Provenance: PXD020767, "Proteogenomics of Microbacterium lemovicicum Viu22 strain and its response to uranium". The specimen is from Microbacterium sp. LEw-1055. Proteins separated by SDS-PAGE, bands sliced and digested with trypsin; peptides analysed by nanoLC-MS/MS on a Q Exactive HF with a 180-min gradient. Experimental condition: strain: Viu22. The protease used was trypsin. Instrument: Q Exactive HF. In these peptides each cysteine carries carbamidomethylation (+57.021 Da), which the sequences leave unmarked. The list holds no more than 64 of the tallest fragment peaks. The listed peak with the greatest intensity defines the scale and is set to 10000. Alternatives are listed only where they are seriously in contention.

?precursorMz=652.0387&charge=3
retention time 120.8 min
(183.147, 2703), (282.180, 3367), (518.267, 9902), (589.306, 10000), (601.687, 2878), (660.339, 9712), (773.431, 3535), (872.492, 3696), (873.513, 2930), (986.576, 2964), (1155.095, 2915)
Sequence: SDITATPLAVIVLAAGQGTR (good)
PTMs: none; Formula: C85H148N24O28; Calculated mass: 1953.0895 Da; Precursor mass error: +2.4 ppm; Intensity explained: 74%
Labelled peaks: 518.267 y5, 589.306 y6, 660.339 y7, 773.431 y8, 872.492 y9, 282.180 internal-PLA